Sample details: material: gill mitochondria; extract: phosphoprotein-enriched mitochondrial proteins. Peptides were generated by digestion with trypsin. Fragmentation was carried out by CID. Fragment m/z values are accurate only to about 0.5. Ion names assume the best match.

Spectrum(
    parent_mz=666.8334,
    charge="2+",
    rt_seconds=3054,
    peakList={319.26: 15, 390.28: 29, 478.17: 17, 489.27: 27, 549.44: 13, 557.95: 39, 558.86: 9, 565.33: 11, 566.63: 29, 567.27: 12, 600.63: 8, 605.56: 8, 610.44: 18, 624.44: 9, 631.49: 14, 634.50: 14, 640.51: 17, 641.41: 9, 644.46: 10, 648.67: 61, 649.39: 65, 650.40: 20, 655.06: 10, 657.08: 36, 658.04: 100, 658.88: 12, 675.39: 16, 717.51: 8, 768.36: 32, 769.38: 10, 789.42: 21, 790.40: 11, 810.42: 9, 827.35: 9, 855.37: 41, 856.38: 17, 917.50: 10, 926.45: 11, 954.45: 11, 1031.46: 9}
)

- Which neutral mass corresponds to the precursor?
  1331.652 Da, where the mass equals 2 times (m/z − 1.00728).

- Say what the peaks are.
  319.26 y(3); 390.28 y(4); 489.27 y(5); 675.39 y(6); 789.42 y(7); 917.50 y(8); 1031.46 y(9); 610.44 y(11)^2; 557.95 y(10)-18^2; 827.35 b(7)-17; 926.45 b(8)-17; 658.04 precursor-18^2; 790.40 y(7) isotope

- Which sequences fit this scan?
  ISTNQNWVAGSR
ID confidence: near certain, 99%